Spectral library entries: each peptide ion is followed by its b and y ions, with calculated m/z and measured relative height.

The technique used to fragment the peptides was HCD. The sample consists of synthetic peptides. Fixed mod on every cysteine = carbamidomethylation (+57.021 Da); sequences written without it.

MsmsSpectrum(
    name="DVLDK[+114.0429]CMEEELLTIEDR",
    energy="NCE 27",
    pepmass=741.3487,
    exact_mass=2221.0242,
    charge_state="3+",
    mass_to_charge=[175.12, 215.10, 290.15, 328.19, 419.19, 532.27, 617.76, 633.32, 682.28, 738.82, 746.40, 859.49, 890.42, 947.93, 988.53, 1004.47, 1117.57, 1363.55, 1476.63],
    abundance=[80, 270, 150, 110, 190, 340, 80, 999, 190, 70, 589, 200, 90, 340, 130, 220, 110, 200, 100],
    annotation=["y1", "b2", "y2", "b3", "y3", "y4", "b9++", "y5", "b10++", "b11++", "y6", "y7", "y13++", "y14++", "y8", "y15++", "y9", "b10", "b11"]
)

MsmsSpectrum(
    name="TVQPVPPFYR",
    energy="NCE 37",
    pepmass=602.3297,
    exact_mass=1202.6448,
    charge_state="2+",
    mass_to_charge=[175.12, 201.12, 329.18, 338.18, 340.18, 426.23, 485.25, 582.30, 679.36, 778.42, 875.48, 1003.54],
    abundance=[80, 190, 60, 30, 340, 10, 20, 170, 569, 140, 999, 80],
    annotation=["y1", "b2", "b3", "y2", "y5++", "b4", "y3", "y4", "y5", "y6", "y7", "y8"]
)

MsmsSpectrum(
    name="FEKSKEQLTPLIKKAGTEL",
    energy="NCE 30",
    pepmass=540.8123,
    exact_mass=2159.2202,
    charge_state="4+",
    mass_to_charge=[132.10, 277.12, 364.53, 373.72, 375.20, 430.27, 495.77, 535.33, 546.29, 585.86, 586.01, 594.82, 600.35, 618.35, 620.34, 628.71, 634.03, 642.40, 651.36, 671.72, 677.05, 707.90, 746.44, 859.52, 878.51, 1069.66, 1091.57],
    abundance=[869, 521, 43, 87, 87, 43, 130, 391, 695, 87, 174, 217, 43, 261, 43, 999, 87, 87, 391, 391, 304, 87, 348, 130, 87, 87, 87],
    annotation=["y1", "b2", "b9+++", "y7++", "b6++", "y8++", "b8++", "y10++", "b9++", "y11++", "y16+++", "b10++", "b16+++", "y6", "b5", "y17+++", "b17+++", "y12++", "b11++", "y18+++", "b18+++", "b12++", "y7", "y8", "y16++", "y10", "b9"]
)

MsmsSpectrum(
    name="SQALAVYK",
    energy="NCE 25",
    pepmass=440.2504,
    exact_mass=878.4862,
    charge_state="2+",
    mass_to_charge=[147.11, 216.10, 287.14, 310.18, 396.73, 400.22, 409.24, 471.26, 480.28, 593.37, 664.40],
    abundance=[50, 619, 140, 190, 40, 20, 80, 10, 150, 200, 999],
    annotation=["y1", "b2", "b3", "y2", "y7++", "b4", "y3", "b5", "y4", "y5", "y6"]
)

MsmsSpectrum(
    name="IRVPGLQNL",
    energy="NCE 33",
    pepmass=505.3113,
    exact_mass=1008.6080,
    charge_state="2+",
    mass_to_charge=[132.10, 246.14, 262.17, 270.19, 318.71, 369.26, 374.20, 382.74, 439.76, 466.31, 523.34, 636.42, 641.36, 740.43, 764.48, 878.52, 896.53],
    abundance=[140, 260, 10, 260, 110, 300, 20, 90, 40, 10, 779, 999, 100, 10, 889, 240, 40],
    annotation=["y1", "y2", "b5++", "b2", "b6++", "b3", "y3", "b7++", "b8++", "b4", "b5", "b6", "y6", "y7", "b7", "b8", "y8"]
)

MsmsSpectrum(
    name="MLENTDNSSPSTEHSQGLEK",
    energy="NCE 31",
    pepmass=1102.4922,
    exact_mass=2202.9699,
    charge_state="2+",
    mass_to_charge=[147.11, 245.13, 276.16, 374.17, 389.24, 446.26, 574.32, 589.27, 606.80, 661.35, 704.29, 798.41, 858.89, 905.37, 915.91, 927.45, 980.43, 992.40, 1028.50, 1115.53, 1212.59, 1299.62, 1386.65, 1500.69, 1543.63, 1615.72, 1716.77, 1830.81],
    abundance=[80, 310, 130, 170, 40, 230, 100, 80, 50, 300, 110, 290, 70, 50, 120, 120, 90, 50, 140, 90, 999, 290, 170, 210, 50, 150, 50, 40],
    annotation=["y1", "b2", "y2", "b3", "y3", "y4", "y5", "b5", "y11++", "y6", "b6", "y7", "y16++", "b8", "y17++", "y8", "y18++", "b9", "y9", "y10", "y11", "y12", "y13", "y14", "b14", "y15", "y16", "y17"]
)

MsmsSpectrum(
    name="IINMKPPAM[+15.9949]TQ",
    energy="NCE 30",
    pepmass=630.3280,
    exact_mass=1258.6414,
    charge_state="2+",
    mass_to_charge=[147.08, 227.18, 248.12, 341.22, 395.16, 472.26, 563.25, 600.35, 660.30, 697.41, 788.40, 865.50, 919.44, 1012.53, 1033.48, 1113.58, 1146.56],
    abundance=[290, 490, 350, 509, 20, 70, 50, 30, 999, 20, 200, 40, 130, 90, 599, 40, 40],
    annotation=["y1", "b2", "y2", "b3", "y3", "b4", "y5", "b5", "y6", "b6", "y7", "b8", "y8", "b9", "y9", "b10", "y10"]
)

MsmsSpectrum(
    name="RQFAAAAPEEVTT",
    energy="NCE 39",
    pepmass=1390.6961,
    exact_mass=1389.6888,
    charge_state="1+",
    mass_to_charge=[221.11, 285.17, 432.24, 503.27, 574.31, 645.35, 675.32, 716.38, 942.48, 1071.52, 1170.59, 1271.64],
    abundance=[242, 636, 484, 484, 636, 848, 303, 636, 908, 999, 121, 151],
    annotation=["y2", "b2", "b3", "b4", "b5", "b6", "y6", "b7", "b9", "b10", "b11", "b12"]
)

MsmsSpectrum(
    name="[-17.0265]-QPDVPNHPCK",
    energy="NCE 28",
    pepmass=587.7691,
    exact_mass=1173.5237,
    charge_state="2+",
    mass_to_charge=[209.09, 307.14, 324.12, 376.68, 404.20, 423.19, 426.21, 483.73, 541.26, 655.30, 752.35, 771.34, 851.42, 966.45, 1028.43],
    abundance=[120, 30, 310, 170, 260, 90, 130, 20, 50, 30, 999, 60, 10, 30, 20],
    annotation=["b2", "y2", "b3", "y6++", "y3", "b4", "y7++", "y8++", "y4", "y5", "y6", "b7", "y7", "y8", "b9"]
)